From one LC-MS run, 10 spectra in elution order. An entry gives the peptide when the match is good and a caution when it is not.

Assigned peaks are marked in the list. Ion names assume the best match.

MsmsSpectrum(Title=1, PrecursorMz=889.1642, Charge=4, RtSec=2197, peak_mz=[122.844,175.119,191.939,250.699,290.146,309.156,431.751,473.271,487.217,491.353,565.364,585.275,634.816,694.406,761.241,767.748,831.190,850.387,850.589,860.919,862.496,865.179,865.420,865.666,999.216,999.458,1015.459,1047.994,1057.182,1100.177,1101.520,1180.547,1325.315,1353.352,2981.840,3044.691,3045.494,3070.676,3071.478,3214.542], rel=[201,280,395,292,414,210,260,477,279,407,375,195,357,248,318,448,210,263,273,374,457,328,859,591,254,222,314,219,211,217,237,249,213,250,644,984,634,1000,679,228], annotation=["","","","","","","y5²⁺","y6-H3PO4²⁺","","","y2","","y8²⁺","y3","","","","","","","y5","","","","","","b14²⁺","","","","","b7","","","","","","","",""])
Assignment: (+304.21)-M(+15.99)QVDQEEPHTEEQQQQPQT(+79.97)PAENK(+304.21)
Probability correct: 90%
Other possibilities: -
Protein's organism: Mus musculus; Observed mass: 3552.628 Da

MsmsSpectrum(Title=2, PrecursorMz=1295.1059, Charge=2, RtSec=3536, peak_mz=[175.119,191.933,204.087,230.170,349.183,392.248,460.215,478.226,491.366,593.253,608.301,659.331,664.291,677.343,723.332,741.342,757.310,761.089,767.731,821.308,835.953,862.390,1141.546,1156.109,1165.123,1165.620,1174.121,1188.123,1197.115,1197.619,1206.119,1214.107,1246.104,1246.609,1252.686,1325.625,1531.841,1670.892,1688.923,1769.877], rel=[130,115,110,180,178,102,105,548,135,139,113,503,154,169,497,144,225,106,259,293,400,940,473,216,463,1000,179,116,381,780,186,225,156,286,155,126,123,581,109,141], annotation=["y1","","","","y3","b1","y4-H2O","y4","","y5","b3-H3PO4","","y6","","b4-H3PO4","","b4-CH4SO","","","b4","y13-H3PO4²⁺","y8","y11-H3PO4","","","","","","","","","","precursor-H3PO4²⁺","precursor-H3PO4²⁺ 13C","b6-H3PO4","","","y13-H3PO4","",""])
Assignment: (+304.21)-SM(+15.99)S(+79.97)DPK(+304.21)PLS(+79.97)PTADESSR
Probability correct: 95%
Other possibilities: -
Protein's organism: Mus musculus; Observed mass: 2588.197 Da

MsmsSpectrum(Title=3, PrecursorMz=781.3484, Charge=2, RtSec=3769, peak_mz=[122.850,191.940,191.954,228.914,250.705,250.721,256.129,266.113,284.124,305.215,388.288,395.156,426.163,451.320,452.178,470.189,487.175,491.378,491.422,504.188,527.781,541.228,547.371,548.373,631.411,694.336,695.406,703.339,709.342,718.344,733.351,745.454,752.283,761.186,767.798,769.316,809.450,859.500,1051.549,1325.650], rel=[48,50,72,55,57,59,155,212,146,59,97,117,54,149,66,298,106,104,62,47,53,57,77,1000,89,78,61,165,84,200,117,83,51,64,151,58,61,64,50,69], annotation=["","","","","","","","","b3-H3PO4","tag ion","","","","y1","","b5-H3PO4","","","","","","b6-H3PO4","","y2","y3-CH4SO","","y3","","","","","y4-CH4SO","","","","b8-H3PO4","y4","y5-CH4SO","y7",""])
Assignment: (+42.01)-AS(+79.97)TEGANNM(+15.99)PK(+304.21)
Probability correct: 70%
Other possibilities: (+42.01)-AST(+79.97)EGANNM(+15.99)PK(+304.21) (30%)
Protein's organism: Mus musculus; Observed mass: 1560.682 Da

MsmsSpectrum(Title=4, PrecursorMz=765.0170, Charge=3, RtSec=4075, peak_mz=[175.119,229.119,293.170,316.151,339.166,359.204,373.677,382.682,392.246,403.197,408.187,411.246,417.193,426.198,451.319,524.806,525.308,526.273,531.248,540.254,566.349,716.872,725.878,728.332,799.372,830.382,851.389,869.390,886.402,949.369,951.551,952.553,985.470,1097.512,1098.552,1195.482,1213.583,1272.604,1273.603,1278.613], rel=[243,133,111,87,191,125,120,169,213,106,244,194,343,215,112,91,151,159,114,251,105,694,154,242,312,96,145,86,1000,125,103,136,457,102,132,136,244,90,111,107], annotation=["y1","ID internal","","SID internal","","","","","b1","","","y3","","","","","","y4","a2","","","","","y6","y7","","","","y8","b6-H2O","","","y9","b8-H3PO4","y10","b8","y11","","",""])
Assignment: (+304.21)-SS(+79.97)SM(+15.99)SSIDLVSASDDVHR
Probability correct: 35%
Other possibilities: (+304.21)-SSS(+79.97)M(+15.99)SSIDLVSASDDVHR (35%); (+304.21)-SSSM(+15.99)S(+79.97)SIDLVSASDDVHR (15%); (+304.21)-SSSM(+15.99)SS(+79.97)IDLVSASDDVHR (5%)
Protein's organism: Mus musculus; Observed mass: 2292.029 Da

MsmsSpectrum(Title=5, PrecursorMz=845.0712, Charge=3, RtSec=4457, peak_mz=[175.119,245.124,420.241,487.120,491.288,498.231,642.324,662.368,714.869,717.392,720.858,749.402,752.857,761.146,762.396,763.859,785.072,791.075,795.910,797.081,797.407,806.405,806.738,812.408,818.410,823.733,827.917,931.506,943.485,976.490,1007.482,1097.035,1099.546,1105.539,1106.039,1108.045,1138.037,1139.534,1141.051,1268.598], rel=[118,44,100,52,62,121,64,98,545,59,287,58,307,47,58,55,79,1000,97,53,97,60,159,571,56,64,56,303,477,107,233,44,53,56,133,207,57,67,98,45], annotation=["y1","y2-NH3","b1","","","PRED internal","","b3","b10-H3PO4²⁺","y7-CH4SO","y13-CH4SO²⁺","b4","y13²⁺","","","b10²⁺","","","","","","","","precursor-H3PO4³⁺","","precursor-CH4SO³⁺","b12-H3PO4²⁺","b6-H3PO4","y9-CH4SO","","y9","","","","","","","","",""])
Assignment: (+304.21)-DLESLS(+79.97)PREDPEM(+15.99)STALSR
Probability correct: 90%
Other possibilities: -
Protein's organism: Mus musculus; Observed mass: 2532.192 Da

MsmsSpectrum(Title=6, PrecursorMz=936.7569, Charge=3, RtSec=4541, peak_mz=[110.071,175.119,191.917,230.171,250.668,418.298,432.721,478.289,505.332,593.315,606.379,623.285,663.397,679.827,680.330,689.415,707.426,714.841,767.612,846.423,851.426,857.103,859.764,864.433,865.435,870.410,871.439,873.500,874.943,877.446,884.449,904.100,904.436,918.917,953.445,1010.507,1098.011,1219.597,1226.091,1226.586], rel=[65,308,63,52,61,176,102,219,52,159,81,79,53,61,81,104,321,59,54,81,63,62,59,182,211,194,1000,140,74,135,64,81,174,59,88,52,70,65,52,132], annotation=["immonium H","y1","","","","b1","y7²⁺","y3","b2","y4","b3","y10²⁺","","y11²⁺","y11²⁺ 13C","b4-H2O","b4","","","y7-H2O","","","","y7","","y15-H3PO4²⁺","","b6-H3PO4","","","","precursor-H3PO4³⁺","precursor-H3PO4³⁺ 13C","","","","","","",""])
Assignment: (+304.21)-LSTTPS(+79.97)PTNS(+79.97)LHEDGVDDFRR
Probability correct: 65%
Other possibilities: (+304.21)-LSTTPS(+79.97)PT(+79.97)NSLHEDGVDDFRR (35%)
Protein's organism: Mus musculus; Observed mass: 2807.249 Da

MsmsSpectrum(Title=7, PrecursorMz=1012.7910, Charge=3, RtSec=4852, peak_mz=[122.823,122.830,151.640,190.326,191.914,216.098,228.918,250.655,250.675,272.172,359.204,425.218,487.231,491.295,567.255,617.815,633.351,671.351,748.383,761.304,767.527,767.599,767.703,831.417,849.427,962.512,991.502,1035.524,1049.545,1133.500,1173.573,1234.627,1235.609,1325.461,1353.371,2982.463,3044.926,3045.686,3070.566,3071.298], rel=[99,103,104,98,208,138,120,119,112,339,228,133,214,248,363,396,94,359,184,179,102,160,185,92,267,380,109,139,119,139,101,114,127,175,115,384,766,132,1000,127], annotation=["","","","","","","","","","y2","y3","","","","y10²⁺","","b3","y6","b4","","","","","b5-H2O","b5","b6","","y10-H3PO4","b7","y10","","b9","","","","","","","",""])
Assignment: (+304.21)-QAEDTISNASSQLSS(+79.97)PPTS(+79.97)PQSSPR
Probability correct: 65%
Other possibilities: (+304.21)-QAEDTISNASSQLS(+79.97)SPPTS(+79.97)PQSSPR (10%); (+304.21)-QAEDTISNASS(+79.97)QLSSPPTS(+79.97)PQSSPR (5%)
Observed mass: 3035.351 Da

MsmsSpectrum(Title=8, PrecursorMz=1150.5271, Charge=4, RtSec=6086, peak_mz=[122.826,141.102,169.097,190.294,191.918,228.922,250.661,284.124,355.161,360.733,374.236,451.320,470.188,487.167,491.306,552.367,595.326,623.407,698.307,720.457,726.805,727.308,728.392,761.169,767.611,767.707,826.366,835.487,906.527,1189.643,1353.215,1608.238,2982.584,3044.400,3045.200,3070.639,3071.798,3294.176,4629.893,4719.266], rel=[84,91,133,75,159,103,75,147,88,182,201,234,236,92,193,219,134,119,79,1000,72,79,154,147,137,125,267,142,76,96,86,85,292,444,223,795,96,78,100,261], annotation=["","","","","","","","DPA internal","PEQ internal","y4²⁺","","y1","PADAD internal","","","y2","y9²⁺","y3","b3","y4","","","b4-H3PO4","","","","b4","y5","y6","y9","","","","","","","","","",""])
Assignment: (+304.21)-S(+79.97)PEQPAESDT(+79.97)PSELELSGHGPAAEASGAAGDPADADPATK(+304.21)
Probability correct: 25%
Other possibilities: (+304.21)-S(+79.97)PEQPAES(+79.97)DTPSELELSGHGPAAEASGAAGDPADADPATK(+304.21) (10%); (+304.21)-S(+79.97)PEQPAESDTPSELELSGHGPAAEAS(+79.97)GAAGDPADADPATK(+304.21) (10%); (+304.21)-S(+79.97)PEQPAESDTPSELELS(+79.97)GHGPAAEASGAAGDPADADPATK(+304.21) (10%)
Observed mass: 4598.079 Da

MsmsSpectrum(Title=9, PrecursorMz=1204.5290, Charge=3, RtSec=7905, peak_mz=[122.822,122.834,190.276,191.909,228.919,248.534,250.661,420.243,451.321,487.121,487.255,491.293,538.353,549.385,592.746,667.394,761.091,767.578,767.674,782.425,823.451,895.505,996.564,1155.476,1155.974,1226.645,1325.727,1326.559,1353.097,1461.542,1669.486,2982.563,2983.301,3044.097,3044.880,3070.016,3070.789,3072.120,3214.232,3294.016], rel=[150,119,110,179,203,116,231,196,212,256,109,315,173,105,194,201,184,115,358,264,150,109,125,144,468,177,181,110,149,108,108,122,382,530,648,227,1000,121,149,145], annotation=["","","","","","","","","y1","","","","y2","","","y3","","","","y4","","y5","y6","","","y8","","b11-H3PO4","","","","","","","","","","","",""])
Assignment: (+304.21)-GAES(+79.97)AES(+79.97)ADAAIM(+15.99)NNDPNFTETIDESK(+304.21)
Probability correct: 90%
Other possibilities: -
Protein's organism: Mus musculus; Observed mass: 3610.565 Da

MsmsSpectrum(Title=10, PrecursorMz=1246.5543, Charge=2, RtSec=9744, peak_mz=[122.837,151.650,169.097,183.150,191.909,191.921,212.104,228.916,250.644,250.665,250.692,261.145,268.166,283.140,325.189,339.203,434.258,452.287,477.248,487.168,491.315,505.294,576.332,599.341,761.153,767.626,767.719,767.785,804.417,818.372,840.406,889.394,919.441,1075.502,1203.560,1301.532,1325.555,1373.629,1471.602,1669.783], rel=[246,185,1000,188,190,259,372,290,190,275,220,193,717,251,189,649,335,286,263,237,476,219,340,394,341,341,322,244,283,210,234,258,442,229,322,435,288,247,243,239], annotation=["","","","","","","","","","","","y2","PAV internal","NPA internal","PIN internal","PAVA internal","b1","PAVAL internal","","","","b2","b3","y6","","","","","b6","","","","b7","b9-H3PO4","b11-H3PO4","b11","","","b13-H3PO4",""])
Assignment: (+304.21)-EAAGGNDS(+79.97)SGATS(+79.97)PINPAVALE
Probability correct: 55%
Other possibilities: (+304.21)-EAAGGNDSS(+79.97)GATS(+79.97)PINPAVALE (30%)
Protein's organism: Mus musculus; Observed mass: 2491.094 Da

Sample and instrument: Taxonomy: Mus musculus. The study characterises knock-in mice carrying a human autism-linked Dyrk1a frameshift mutation (I48K) and tests whether early chronic lithium treatment rescues their phenotypes. Whole-brain phospho-proteomes were compared between wild-type and mutant mice, vehicle- or lithium-treated, at postnatal day 21. Only two fraction runs are deposited, so each run likely holds several conditions. Conditions of this sample: material: whole brain; time: postnatal day 21; extract: phosphopeptide immunoaffinity enrichment. The digest was prepared with trypsin. For these measurements the instrument was Orbitrap Fusion and fragmentation was done by HCD.